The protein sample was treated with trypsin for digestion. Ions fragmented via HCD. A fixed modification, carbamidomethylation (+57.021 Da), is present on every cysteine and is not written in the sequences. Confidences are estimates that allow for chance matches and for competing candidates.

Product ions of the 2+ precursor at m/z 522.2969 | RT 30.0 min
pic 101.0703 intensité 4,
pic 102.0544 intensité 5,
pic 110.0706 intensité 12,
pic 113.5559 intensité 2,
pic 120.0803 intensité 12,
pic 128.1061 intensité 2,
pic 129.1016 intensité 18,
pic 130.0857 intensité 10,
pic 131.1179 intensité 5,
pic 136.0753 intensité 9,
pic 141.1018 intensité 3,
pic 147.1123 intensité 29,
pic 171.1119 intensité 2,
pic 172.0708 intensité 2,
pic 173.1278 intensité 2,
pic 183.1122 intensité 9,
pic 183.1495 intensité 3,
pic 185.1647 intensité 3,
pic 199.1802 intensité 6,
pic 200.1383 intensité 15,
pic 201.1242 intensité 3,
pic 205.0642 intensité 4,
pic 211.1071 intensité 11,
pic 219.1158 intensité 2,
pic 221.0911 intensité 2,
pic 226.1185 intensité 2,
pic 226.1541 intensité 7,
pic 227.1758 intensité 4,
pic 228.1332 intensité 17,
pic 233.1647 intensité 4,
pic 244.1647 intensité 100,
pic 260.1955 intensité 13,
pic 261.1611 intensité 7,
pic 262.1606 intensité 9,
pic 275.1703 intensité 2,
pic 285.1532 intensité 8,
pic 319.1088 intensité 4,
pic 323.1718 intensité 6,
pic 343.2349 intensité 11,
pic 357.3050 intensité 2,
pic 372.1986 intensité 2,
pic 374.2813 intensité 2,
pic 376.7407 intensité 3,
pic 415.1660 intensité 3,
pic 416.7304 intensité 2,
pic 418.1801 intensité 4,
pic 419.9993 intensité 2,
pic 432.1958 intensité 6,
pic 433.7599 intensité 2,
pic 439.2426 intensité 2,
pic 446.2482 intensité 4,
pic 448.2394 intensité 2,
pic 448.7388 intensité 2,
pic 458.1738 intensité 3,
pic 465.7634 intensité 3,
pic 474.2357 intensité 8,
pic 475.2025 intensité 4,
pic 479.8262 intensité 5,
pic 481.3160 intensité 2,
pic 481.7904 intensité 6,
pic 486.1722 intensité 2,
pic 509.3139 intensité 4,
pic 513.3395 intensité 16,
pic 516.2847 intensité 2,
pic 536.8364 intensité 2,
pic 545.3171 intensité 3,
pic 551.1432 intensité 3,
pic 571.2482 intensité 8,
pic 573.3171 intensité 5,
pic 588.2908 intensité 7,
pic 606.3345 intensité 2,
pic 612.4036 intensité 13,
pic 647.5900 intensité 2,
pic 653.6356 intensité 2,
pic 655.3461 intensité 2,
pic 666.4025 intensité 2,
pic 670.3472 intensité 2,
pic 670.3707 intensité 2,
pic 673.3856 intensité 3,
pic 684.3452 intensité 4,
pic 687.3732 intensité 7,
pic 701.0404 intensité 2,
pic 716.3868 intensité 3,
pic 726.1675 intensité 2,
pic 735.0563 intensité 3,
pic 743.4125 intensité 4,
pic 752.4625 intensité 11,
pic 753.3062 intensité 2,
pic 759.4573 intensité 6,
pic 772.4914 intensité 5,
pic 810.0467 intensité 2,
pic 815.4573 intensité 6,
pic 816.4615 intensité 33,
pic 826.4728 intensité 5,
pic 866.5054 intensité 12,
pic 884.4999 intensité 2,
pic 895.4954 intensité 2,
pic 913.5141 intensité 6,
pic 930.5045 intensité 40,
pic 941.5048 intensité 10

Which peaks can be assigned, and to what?
y1 (147.1123), y2 (244.1647), y3 (343.2349), y5 (513.3395), y6 (612.4036), y7 (759.4573), y8 (816.4615), y9 (930.5045), y9²⁺ (465.7634), b2 (228.1332), b3 (285.1532), b4 (432.1958), b6 (588.2908), y1-H2O (129.1016), y1-NH3 (130.0857), y2-H2O (226.1541), y8-CH4SO (752.4625), y9-CH4SO (866.5054), y9-CH4SO²⁺ (433.7599), b2-NH3 (211.1071), b4-NH3 (415.1660), b6-NH3 (571.2482), b7-NH3 (684.3452), a2 (200.1383), internal-GL (171.1119), internal-NG (172.0708), internal-GM[+15.9949] (205.0642), internal-NGM[+15.9949] (319.1088)

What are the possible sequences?
INGM[+15.9949]VGLVPK
Confidence: 99%